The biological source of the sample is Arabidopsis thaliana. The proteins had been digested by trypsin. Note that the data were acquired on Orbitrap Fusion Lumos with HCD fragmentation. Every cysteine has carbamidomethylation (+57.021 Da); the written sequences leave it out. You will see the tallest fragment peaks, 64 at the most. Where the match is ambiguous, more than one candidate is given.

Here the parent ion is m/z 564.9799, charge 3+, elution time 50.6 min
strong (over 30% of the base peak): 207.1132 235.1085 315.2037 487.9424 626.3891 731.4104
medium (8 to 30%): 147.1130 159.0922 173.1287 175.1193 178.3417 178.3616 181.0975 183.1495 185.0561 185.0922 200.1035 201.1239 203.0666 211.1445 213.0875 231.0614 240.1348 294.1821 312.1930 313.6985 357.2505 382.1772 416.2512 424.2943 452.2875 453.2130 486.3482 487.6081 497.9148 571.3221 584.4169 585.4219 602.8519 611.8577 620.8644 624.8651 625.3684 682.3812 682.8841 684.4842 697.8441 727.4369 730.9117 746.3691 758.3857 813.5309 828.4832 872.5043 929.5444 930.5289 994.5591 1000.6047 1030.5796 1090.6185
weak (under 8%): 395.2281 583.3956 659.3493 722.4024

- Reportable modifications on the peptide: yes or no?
  None.

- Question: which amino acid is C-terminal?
  It is lysine (K).

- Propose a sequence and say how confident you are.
  AYFAPLTTTTPLTPAK (very high)

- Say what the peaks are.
  * 147.1130 = y1
* 201.1239 = y2-NH3
* 207.1132 = a2
* 235.1085 = b2
* 294.1821 = internal-PLT-H2O
* 312.1930 = internal-PLT
* 313.6985 = y6^2+
* 315.2037 = y3
* 382.1772 = b3
* 416.2512 = y4
* 453.2130 = b4
* 611.8577 = y12-H2O^2+
* 620.8644 = y12^2+
* 626.3891 = y6
* 727.4369 = y7
* 828.4832 = y8
* 1030.5796 = y10